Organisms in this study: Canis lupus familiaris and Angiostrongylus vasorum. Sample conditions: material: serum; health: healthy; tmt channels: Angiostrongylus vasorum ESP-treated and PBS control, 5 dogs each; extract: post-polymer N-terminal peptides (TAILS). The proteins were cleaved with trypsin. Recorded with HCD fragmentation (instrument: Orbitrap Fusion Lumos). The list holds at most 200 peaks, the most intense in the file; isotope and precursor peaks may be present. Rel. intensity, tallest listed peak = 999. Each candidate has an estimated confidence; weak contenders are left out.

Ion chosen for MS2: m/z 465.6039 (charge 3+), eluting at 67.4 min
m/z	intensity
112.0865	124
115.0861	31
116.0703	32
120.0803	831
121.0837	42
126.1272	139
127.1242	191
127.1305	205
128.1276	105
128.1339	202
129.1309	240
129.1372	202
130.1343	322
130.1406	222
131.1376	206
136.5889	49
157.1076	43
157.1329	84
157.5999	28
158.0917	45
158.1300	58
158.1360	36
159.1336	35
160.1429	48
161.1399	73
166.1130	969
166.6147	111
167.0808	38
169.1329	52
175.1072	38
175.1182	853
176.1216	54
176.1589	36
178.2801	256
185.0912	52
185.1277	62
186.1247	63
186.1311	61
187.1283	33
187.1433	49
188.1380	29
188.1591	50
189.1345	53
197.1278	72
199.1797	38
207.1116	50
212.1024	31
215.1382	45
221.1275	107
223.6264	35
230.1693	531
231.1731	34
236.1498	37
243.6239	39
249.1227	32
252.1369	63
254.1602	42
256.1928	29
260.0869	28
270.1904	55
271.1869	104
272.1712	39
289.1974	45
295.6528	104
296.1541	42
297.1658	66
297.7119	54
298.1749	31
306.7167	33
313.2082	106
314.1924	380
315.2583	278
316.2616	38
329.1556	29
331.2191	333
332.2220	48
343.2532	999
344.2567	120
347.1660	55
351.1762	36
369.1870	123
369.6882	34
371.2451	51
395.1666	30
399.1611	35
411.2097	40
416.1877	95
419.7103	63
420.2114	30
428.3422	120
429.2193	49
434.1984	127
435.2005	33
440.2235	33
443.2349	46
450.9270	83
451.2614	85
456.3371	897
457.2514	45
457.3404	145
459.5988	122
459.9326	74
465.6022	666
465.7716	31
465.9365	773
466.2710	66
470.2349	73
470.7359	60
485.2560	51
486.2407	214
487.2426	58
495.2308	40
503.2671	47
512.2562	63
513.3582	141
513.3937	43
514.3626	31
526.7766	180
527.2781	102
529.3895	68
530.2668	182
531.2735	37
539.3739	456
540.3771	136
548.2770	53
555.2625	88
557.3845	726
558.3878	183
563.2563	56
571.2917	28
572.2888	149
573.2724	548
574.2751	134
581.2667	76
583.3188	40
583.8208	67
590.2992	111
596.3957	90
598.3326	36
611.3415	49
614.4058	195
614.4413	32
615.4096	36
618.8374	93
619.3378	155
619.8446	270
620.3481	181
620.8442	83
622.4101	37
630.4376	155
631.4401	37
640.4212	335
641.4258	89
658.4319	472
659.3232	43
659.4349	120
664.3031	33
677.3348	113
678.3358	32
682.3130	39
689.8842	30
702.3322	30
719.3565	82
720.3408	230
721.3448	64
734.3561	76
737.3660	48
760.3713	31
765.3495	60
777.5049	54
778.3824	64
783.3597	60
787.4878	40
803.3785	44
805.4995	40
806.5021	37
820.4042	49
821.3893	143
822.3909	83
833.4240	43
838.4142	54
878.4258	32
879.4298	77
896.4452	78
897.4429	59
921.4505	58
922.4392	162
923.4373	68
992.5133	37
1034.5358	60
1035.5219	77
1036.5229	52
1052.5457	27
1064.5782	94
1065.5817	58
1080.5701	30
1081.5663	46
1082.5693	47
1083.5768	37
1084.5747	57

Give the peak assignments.
175.1182: y1; 331.2191: y2; 166.1130: y2++; 223.6264: y3++; 503.2671: y4; 252.1369: y4++; 590.2992: y5; 295.6528: y5++; 737.3660: y6; 369.1870: y6++; 838.4142: y7; 419.7103: y7++; 470.2349: y8++; 1052.5457: y9; 526.7766: y9++; 343.2532: b1; 456.3371: b2; 557.3845: b3; 658.4319: b4; 805.4995: b5; 1064.5782: b8; 157.1076: y1-H2O; 158.0917: y1-NH3; 313.2082: y2-H2O; 314.1924: y2-NH3; 157.5999: y2-NH3++; 429.2193: y3-NH3; 485.2560: y4-H2O; 486.2407: y4-NH3; 243.6239: y4-NH3++; 572.2888: y5-H2O; 573.2724: y5-NH3; 719.3565: y6-H2O; 720.3408: y6-NH3; 820.4042: y7-H2O; 821.3893: y7-NH3; 921.4505: y8-H2O; 922.4392: y8-NH3; 1034.5358: y9-H2O; 1035.5219: y9-NH3; 539.3739: b3-H2O; 640.4212: b4-H2O; 787.4878: b5-H2O; 315.2583: a1; 428.3422: a2; 529.3895: a3; 630.4376: a4; 777.5049: a5; 459.5988: precursor-H2O+++; 465.6022: precursor+++; 187.1433: LT-CO internal; 197.1278: LT-H2O internal; 215.1382: LT internal; 221.1275: TF-CO internal; 249.1227: TF internal; 260.0869: SGD internal; 329.1556: GDR internal; 416.1877: SGDR internal; 112.0865: immonium R-NH3; 120.0803: immonium F; 230.1693: tag ion; 126.1272: tag reporter; 127.1242: tag reporter; 127.1305: tag reporter; 128.1276: tag reporter; 128.1339: tag reporter; 129.1309: tag reporter; 129.1372: tag reporter; 130.1343: tag reporter; 130.1406: tag reporter; 131.1376: tag reporter; 121.0837: immonium F 13C; 166.6147: y2++ 13C; 176.1216: y1 13C; 231.1731: tag ion 13C; 296.1541: y5++ 13C; 316.2616: a1 13C; 332.2220: y2 13C; 344.2567: b1 13C; 369.6882: y6++ 13C; 420.2114: y7++ 13C; 457.3404: b2 13C; 459.9326: precursor-H2O+++ 13C; 465.9365: precursor+++ 13C; 466.2710: precursor+++ 13C2; 470.7359: y8++ 13C; 487.2426: y4-NH3 13C; 527.2781: y9++ 13C; 540.3771: b3-H2O 13C; 558.3878: b3 13C; 574.2751: y5-NH3 13C; 631.4401: a4 13C; 641.4258: b4-H2O 13C; 659.4349: b4 13C; 721.3448: y6-NH3 13C; 806.5021: b5 13C; 822.3909: y7-NH3 13C; 923.4373: y8-NH3 13C; 1036.5229: y9-NH3 13C; 1065.5817: b8 13C

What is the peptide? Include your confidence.
(tmt)-LLTTFSGDRR
Posterior probability: 99%

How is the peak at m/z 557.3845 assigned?
Peak m/z 557.3845 -> b3: the first 3 residues (LLT), charge 1+.

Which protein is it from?
Phosphatidylinositol-glycan-specific phospholipase D (GPLD1, A0A8P0PCS1, Canis lupus), residues 707 to 716.

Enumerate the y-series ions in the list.
y1, y2, y3, y4, y5, y6, y7, y8 and y9.